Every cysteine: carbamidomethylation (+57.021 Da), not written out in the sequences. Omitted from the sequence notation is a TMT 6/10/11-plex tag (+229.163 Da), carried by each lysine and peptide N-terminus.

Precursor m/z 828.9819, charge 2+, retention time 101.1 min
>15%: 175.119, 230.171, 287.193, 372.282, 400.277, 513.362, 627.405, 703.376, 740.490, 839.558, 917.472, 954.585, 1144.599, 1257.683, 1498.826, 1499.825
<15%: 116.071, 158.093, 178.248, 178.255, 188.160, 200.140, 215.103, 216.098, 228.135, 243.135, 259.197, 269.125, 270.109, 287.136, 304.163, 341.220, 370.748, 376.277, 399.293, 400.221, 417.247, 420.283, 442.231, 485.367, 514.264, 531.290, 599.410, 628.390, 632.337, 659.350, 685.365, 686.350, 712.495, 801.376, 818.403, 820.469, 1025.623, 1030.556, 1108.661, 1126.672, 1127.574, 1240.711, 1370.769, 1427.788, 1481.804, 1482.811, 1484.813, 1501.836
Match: GIINIVDATNIER, probability 99%
Mods: only the fixed ones
Elemental formula: C69[13C]4H126N19[15N]O23
Calculated mass: 1655.9409 Da
Share of listed intensity explained: 82%
Cleavages seen: 12 of 12
Source protein: Ferrous iron transport protein B (Dhaf_0292, B8G0U1)
Protein's organism: Desulfitobacterium hafniense
Labelled peaks: 703.376 [y6], 627.405 [b4], 400.277 [b2], 287.193 [b1], 175.119 [y1], 372.282 [a2], 954.585 [b7], 740.490 [b5], 1257.683 [y11], 230.171 [intact tag], 513.362 [b3], 1144.599 [y10], 917.472 [y8], 839.558 [b6], 712.495 [a5], 228.135 [IN internal], 818.403 [y7], 287.136 [y2-NH3], 1030.556 [y9], 200.140 [IN-CO internal], 259.197 [a1], 1127.574 [y10-NH3], 1025.623 [b8], 485.367 [a3], 514.264 [y4-NH3], 1240.711 [b10], 304.163 [y2], 599.410 [a4], 158.093 [y1-NH3], 1370.769 [y12], 1126.672 [b9], 216.098 [TN internal], 341.220 [IIN internal], 531.290 [y4], 1108.661 [b9-H2O], 400.221 [y3-NH3], 801.376 [y7-NH3], 417.247 [y3], 685.365 [y6-H2O], 442.231 [NIVD internal], 820.469 [prec-NH3(2+)], 686.350 [y6-NH3], 215.103 [VD internal], 632.337 [y5], 243.135 [IE internal]

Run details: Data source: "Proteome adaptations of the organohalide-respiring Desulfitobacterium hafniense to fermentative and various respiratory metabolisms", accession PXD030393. Taxonomy: Desulfitobacterium hafniense DCB-2. Conditions of this sample: strain: DCB-2; material: cells; extract: OFF-Gel peptide fraction; fraction: 02. Protease used: trypsin. Fragmentation was carried out by HCD, with Orbitrap Fusion Lumos as the instrument.